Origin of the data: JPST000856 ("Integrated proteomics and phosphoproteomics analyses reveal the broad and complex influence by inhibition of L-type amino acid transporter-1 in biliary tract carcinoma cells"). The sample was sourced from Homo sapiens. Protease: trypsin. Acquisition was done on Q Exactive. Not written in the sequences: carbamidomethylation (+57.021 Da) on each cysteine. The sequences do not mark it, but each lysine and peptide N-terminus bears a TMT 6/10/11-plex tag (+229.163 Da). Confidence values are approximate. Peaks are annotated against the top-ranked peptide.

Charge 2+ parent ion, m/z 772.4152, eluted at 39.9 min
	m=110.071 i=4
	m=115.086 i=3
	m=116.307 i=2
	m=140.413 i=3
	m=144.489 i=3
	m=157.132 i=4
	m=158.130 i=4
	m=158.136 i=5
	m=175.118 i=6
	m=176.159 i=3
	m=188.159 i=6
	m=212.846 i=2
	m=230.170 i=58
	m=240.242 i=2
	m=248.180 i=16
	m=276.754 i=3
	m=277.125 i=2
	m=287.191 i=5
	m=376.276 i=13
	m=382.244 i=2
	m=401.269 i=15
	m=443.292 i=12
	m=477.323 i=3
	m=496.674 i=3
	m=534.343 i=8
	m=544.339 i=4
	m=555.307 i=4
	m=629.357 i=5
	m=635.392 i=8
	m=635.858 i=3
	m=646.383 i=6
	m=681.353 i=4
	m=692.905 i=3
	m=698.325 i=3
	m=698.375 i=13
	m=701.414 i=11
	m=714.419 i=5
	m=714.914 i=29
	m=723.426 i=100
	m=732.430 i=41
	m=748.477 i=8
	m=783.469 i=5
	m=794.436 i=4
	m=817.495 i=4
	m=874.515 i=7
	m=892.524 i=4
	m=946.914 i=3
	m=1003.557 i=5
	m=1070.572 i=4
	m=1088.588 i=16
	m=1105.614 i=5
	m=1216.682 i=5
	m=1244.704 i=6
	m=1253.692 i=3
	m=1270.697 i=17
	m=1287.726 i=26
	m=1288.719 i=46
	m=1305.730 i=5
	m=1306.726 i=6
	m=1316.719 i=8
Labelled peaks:
376.276	y1 +K
477.323	y2 +T
534.343	y3 +G
635.392	y4 +T
748.477	y5 +L
287.191	b1 +G
443.292	b2 +R
629.357	b4 +EG
817.495	y6-H3PO4
874.515	y7-H3PO4
1003.557	y8-H3PO4
555.307	b3-NH3
698.375	b5-H3PO4
1070.572	b9-H3PO4
544.339	a3
723.426	parent-H3PO4++
230.170	cleaved tag
Likeliest peptide: GREGS(+79.97)LTGTK
ID confidence: secure
Mods: phosphorylation on S5
Calculated mass: 1542.8173 Da
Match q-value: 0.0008
Observed mass: 1542.816 Da